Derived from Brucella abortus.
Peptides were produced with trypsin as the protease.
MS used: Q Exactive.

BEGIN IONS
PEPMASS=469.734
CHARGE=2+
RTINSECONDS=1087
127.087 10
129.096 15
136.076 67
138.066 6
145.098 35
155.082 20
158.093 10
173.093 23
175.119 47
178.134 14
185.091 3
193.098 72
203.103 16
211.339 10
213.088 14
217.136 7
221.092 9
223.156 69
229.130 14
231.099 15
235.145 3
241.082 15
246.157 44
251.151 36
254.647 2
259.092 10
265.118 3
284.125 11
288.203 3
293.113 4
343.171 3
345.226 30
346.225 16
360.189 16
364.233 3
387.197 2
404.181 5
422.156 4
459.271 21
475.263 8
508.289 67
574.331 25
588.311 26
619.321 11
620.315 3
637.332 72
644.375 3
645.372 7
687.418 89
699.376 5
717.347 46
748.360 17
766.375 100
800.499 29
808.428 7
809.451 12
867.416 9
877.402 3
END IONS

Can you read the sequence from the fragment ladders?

The 2+ precursor ion, m/z 469.734, has neutral mass 937.453 Da.

y series, read from the C-terminus, starting from water plus a proton (19.018):
y1 175.119: +156.101 = R
y2 246.157: +71.038 = A
y3 345.226: +99.069 = V
y4 508.289: +163.063 = Y
y5 637.332: +129.043 = E
y6 766.375: +129.043 = E
y7 867.416: +101.041 = T
Last y -> MH+ (whole peptide): 71.04 = A

With a calculated mass of 937.451 Da, ATEEYVAR is the matched peptide.

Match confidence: secure, 99%
Peak annotations: {"y1": 175.119, "y2": 246.157, "y3": 345.226, "y4": 508.289, "y4++": 254.647, "y5": 637.332, "y6": 766.375, "y7": 867.416, "b2": 173.093, "y1-NH3": 158.093, "y2-NH3": 229.130, "y5-H2O": 619.321, "y6-H2O": 748.360, "b2-H2O": 155.082, "b3-H2O": 284.125, "a2": 145.098, "internal TE-CO": 203.103, "internal TE-H2O": 213.088, "internal TE": 231.099, "internal EE-H2O": 241.082, "internal EE": 259.092, "internal EY-CO": 265.118, "internal EY": 293.113, "internal EEY": 422.156, "Y immonium": 136.076}